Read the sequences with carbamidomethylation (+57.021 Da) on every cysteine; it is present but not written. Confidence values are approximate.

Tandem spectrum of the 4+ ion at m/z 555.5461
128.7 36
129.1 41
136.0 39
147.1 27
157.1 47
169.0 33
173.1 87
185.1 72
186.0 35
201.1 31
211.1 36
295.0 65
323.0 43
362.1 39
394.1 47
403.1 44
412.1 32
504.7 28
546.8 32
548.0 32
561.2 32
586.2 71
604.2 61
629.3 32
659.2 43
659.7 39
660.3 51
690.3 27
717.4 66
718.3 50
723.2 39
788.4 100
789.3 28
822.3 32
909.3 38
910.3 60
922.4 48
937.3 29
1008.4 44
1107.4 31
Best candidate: LAETYKPVPLVADVHHNGMK
Confidence: near certain, 99%
Molecular formula: C100H159N27O28S | Theoretical neutral mass: 2218.1569 Da | Cleavages seen: 10 of 19 | Protein match: 4-hydroxy-3-methylbut-2-en-1-yl diphosphate synthase (ferredoxin) (ispG, Q10W70) | Organism: Trichodesmium erythraeum | Measured neutral mass: 2218.155 Da | Residues the ladder does not order: L1-A2, E3-V8, P9-L10, H16-N17, G18-M19
What each peak is:
y1-H2O: 129.1
imm(Y): 136.0
y1: 147.1
a2: 157.1
b2: 185.1
y9++: 504.7
y5: 586.2
b17+++: 629.3
y12++: 659.2
b13-H2O++: 690.3
y6: 723.2
y7: 822.3
y8: 937.3
y9: 1008.4
y10: 1107.4

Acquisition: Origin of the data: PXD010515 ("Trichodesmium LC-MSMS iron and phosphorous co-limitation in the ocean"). Sampled organism(s): Trichodesmium erythraeum IMS101. The sample: strain: IMS101. Cleaved with trypsin. Instrument used: Orbitrap Fusion. Fragments were measured at unit resolution, so match them within 0.5 m/z.